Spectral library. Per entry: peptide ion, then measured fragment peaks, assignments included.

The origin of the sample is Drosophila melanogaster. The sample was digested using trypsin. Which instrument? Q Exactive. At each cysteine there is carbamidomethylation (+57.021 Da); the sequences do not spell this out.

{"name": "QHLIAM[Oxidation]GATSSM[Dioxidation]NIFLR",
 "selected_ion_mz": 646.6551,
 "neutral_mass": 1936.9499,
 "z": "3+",
 "mz_values": [435.274, 1100.524, 175.119, 120.081, 912.458, 136.076, 129.102, 999.485, 110.071, 662.391, 251.150, 1038.475, 492.296, 750.356, 249.098, 724.845, 546.306, 825.418, 223.155, 1452.278, 829.076, 753.376, 767.390, 251.071, 352.195, 286.141, 462.228, 171.077, 604.612, 574.299, 384.197, 159.092, 147.112, 187.073, 362.181, 144.054, 155.118, 112.049, 110.060],
 "intensity_values": [100, 99, 81, 78, 69, 67, 63, 60, 54, 51, 46, 31, 28, 28, 28, 27, 26, 26, 25, 25, 25, 21, 21, 21, 20, 20, 19, 19, 19, 18, 17, 16, 15, 15, 14, 14, 12, 12, 11],
 "annotation": ["y3", "y9", "y1", "imm F", "y7", "", "", "y8", "imm H", "y5", "internal HL", "", "b4", "b7-NH3", "b2-NH3", "", "b5-NH3", "y6", "internal HL-CO", "", "", "", "b7", "internal SM[Dioxidation]", "", "", "", "", "", "", "b7++", "", "", "", "b3-NH3", "", "", "", ""]}
Certainty: 90%